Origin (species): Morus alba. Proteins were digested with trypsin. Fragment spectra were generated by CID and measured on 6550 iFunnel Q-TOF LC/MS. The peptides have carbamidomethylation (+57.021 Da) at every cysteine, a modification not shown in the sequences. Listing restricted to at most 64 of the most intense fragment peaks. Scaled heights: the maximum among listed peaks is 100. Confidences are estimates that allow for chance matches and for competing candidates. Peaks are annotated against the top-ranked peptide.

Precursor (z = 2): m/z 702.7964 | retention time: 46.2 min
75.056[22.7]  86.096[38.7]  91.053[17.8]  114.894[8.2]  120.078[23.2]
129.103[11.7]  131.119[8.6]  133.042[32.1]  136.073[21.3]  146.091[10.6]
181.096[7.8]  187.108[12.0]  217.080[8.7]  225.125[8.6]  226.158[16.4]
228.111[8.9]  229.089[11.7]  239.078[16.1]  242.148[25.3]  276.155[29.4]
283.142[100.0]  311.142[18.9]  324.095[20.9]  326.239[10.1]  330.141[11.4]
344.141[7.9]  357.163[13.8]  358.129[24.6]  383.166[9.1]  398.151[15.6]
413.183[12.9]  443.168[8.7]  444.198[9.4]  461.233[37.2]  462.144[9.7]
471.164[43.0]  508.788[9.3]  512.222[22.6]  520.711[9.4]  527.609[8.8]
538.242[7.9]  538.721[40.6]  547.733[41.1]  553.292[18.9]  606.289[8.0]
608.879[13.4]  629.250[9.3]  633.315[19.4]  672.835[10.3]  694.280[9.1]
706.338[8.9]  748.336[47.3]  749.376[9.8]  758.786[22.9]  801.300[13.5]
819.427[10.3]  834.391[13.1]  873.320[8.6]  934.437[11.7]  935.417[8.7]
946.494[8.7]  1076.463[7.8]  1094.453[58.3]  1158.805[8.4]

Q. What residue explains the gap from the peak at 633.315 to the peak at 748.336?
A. The step is 115.021; aspartate (D) has residue mass 115.027 and matches it.

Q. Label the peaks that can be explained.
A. y2 = 276.16; y4 = 461.23; y6 = 633.32; y7 = 748.34; y8 = 934.44; y9 = 1094.45; y9^2 = 547.73; b2 = 311.14; b3 = 471.16; b6 = 873.32; y1-H2O = 129.10; y9-H2O = 1076.46; y9-H2O^2 = 538.72; a2 = 283.14; a3 = 443.17; prec-NH3^2 = 694.28; internal-DT = 217.08; internal-CWD = 462.14; imm F = 120.08; imm C(cam) = 133.04; imm Y = 136.07

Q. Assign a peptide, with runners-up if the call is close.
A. FYCWDTAGQEK [near certain]

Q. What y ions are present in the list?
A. y2, y4, y6, y7, y8 and y9.

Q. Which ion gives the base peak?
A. What appears at m/z 283.142 is a2, namely the first 2 residues (FY), charge 1+, minus CO.